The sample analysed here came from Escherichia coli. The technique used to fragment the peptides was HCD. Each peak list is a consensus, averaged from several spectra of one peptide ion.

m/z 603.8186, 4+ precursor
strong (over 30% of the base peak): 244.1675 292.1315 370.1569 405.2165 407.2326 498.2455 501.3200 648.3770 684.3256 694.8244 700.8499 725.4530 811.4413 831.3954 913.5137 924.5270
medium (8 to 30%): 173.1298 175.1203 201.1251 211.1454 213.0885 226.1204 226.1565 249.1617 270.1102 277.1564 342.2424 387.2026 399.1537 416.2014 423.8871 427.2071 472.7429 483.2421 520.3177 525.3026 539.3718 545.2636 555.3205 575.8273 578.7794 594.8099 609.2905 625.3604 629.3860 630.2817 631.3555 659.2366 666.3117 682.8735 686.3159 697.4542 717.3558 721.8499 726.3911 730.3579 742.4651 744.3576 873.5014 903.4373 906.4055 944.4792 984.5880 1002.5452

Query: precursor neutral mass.
It is 2411.245 Da, since (m/z − 1.00728) × 4 gives that value.

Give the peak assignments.
y4 at 501.32; y5 at 629.39; y6 at 742.47; y7 at 873.50; y8 at 1002.55; y10 2+ at 594.81; y12 2+ at 700.85; b5 at 539.37; b6 at 725.45; b8 at 913.51; b10 2+ at 555.32; a6 at 697.45

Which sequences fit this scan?
RLLVGWMGVPDGEEMLQPTRK (near certain, 99%)